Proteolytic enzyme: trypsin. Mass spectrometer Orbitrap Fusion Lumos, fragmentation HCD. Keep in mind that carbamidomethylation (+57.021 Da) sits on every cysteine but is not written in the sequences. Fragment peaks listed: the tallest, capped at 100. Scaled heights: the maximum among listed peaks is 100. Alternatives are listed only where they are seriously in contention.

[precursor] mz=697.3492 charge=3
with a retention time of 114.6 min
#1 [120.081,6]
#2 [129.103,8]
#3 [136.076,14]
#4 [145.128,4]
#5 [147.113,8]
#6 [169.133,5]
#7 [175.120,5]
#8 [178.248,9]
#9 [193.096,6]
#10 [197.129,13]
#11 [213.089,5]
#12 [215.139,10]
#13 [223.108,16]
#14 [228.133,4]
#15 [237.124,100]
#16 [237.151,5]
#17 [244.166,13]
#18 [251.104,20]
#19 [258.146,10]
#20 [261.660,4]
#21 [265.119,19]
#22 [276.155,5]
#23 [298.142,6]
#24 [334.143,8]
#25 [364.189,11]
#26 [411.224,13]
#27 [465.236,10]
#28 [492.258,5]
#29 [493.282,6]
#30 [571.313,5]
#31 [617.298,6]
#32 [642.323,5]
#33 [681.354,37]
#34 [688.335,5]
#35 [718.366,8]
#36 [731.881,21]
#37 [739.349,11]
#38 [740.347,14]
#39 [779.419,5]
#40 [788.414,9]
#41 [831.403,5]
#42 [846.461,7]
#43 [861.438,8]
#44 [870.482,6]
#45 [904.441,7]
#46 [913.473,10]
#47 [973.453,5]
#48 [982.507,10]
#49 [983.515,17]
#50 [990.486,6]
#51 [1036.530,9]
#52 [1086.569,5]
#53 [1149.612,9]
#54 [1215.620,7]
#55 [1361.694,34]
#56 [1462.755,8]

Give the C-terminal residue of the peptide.
K, that is, lysine.

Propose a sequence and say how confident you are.
TYSYLTPDLW(kyn)KEEALEK
Confidence in the match: 0.90
Other candidates: nothing close

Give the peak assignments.
129.103 y1-18, 136.076 immonium Y, 147.113 y1, 197.129 int. LT-18, 213.089 int. PD, 215.139 int. LT, 223.108 int. YS-28, 237.124 a2, 251.104 int. YS, 258.146 y2-18, 265.119 b2, 276.155 y2, 334.143 b3-18, 364.189 int. SYL, 465.236 int. SYLT, 571.313 y5-18, 681.354 y11^2, 718.366 y6, 731.881 y12^2, 779.419 y13-18^2, 788.414 y13^2, 846.461 y7, 861.438 y14-17^2, 904.441 y15-18^2, 913.473 y15^2, 1036.530 y8, 1149.612 y9, 1361.694 y11, 1462.755 y12

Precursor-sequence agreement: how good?
Calculated m/z: 697.3491; error: +0.1 ppm.

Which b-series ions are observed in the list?
b2.

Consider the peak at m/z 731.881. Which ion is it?
mz=731.881; ion=y12^2; description=the last 12 residues (TPDLWKEEALEK), charge 2+